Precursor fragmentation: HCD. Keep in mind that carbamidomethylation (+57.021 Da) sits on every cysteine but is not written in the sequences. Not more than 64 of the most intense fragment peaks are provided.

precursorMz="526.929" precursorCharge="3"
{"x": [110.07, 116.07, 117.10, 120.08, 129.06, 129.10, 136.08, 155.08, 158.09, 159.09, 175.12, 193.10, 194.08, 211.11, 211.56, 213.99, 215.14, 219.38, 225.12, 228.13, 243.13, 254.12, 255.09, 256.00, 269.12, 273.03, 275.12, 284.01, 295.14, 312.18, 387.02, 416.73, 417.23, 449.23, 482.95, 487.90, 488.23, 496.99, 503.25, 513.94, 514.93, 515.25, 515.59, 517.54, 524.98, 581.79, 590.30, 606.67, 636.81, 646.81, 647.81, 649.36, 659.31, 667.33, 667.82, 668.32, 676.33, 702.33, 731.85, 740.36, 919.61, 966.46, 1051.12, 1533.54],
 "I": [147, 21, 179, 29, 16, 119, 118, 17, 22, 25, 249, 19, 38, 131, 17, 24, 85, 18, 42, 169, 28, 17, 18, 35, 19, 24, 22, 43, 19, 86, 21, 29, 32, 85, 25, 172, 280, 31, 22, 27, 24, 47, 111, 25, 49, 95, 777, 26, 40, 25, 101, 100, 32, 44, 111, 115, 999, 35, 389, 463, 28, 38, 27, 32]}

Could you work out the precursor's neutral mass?
From (m/z − 1.00728) × 3 we get 1577.765 Da.

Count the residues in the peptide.
13 residues long.

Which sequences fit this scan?
#1 VQGDGRWMSLHHR (0.99)

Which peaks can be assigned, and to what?
175.12	y1+
312.18	y2+
449.23	y3+
225.12	y3++
649.36	y5+
966.46	y7+
590.30	y9++
647.81	y10++
676.33	y11++
740.36	y12++
228.13	b2+
158.09	y1-NH3+
581.79	y9-NH3++
667.82	y11-NH3++
731.85	y12-NH3++
211.11	b2-NH3+
275.12	internal-HH
110.07	immonium H
159.09	immonium W
668.32	y11-NH3++ M+1

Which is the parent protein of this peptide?
Platelet-activating factor acetylhydrolase IB subunit alpha1 (PAFAH1B3, Q15102), residues 17 to 29.

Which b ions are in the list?
b2.

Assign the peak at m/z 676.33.
m/z 676.33, ion y11++, the last 11 residues (GDGRWMSLHHR), charge 2+.

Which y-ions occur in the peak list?
y1, y2, y3, y5, y7, y9, y10, y11 and y12.